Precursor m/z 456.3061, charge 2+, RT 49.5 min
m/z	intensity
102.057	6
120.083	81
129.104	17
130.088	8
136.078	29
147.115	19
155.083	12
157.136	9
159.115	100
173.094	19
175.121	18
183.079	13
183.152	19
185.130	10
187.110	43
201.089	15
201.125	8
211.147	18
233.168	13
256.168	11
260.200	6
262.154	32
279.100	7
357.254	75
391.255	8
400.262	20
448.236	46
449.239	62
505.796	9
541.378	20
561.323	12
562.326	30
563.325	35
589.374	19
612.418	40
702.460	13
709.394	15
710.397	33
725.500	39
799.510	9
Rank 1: SVIAAIPIK
Confidence: high
Elemental formula: C43H78N10O11 | Monoisotopic mass: 910.5852 Da | Precursor error: +13.7 ppm | Share of listed intensity explained: 38% | Cleavages seen: 6 of 8 | Protein match: Fe-S cluster assembly protein SufD (sufD, A0AAW9JWN3) | Residues: 404-412
Peak identities:
y1: 147.115
y2: 260.200
y3: 357.254
y5: 541.378
y6: 612.418
y7: 725.500
b2: 187.110
y1-H2O: 129.104
y1-NH3: 130.088
a2: 159.115
internal IAA: 256.168

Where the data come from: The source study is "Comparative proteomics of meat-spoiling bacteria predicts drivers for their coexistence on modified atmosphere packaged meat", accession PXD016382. Conditions of this sample: material: bacterial cells; medium: meat simulation medium; time: exponential growth phase. Proteolysis: trypsin. The spectra come from Q Exactive HF-X, and fragmentation was by HCD.